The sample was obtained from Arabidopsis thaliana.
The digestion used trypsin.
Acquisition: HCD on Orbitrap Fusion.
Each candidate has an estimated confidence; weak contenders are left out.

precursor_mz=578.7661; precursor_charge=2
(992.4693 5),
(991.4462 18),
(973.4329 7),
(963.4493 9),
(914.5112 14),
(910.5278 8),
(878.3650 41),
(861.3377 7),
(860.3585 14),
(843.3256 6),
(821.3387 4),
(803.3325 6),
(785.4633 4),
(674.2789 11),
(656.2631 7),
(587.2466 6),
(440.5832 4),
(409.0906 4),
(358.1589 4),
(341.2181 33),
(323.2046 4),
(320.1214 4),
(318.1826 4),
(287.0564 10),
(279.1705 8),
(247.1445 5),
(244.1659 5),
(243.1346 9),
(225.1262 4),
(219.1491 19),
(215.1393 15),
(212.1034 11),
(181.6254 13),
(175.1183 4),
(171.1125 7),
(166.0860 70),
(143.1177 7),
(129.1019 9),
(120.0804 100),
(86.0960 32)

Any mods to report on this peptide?
No reportable modification.

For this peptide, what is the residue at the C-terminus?
That is phenylalanine (F).

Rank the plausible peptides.
KDDGNGSFGLF
Match probability: 0.99

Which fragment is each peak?
86.0960 (L/I immonium) | 120.0804 (F immonium) | 143.1177 (GL-CO internal) | 166.0860 (y1) | 171.1125 (GL internal) | 279.1705 (y2) | 318.1826 (y3-H2O) | 587.2466 (b6) | 656.2631 (b7-H2O) | 674.2789 (b7) | 803.3325 (b8-H2O) | 821.3387 (b8) | 860.3585 (b9-H2O) | 861.3377 (b9-NH3) | 878.3650 (b9) | 963.4493 (a10) | 973.4329 (b10-H2O) | 991.4462 (b10)

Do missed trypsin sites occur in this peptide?
Count: 1. Location: after K1.

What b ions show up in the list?
b6, b7, b8, b9 and b10.

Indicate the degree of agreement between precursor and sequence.
The m/z should be 578.7671 in theory, so the error is -1.7 ppm.